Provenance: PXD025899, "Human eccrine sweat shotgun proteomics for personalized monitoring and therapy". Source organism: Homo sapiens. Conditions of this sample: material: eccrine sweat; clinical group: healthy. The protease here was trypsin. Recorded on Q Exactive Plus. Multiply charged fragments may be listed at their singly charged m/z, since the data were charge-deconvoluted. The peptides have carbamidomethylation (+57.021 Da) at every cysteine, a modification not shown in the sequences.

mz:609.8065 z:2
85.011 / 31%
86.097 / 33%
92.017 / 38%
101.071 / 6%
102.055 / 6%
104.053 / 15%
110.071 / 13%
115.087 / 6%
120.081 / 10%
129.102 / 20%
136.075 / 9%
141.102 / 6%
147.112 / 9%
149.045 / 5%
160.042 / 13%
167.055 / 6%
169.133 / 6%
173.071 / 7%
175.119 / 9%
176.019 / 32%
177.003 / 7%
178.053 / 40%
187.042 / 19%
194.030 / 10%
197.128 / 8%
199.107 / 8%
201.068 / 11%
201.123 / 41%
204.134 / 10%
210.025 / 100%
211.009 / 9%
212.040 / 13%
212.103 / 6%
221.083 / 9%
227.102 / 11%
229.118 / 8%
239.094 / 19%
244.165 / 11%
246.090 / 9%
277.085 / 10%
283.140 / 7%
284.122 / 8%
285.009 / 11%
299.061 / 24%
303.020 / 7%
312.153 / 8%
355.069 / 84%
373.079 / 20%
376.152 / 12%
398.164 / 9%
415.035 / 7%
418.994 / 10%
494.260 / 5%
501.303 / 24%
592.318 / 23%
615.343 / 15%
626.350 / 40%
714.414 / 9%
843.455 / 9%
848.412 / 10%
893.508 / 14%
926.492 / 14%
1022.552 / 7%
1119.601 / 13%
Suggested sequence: DIM(ox)EVNPSLGK (prob. 90%)
Elemental formula: C51H87N13O19S
Monoisotopic mass: 1217.5962 Da
Error: +1.9 ppm
Bonds covered: 7 of 10
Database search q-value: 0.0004
Protein's organism: Homo sapiens
Observed mass: 1217.598 Da
Specificity: one end was not made by the enzyme
Fragment ions: 86.097: imm. L/I, 102.055: imm. E, 104.053: imm. M, 129.102: y_1-H2O, 147.112: y_1, 201.123: a_2, 204.134: y_2, 229.118: b_2, 312.153: b_3-CH4SO, 376.152: b_3, 501.303: y_5, 615.343: y_6, 714.414: y_7, 843.455: y_8, 926.492: y_9-CH4SO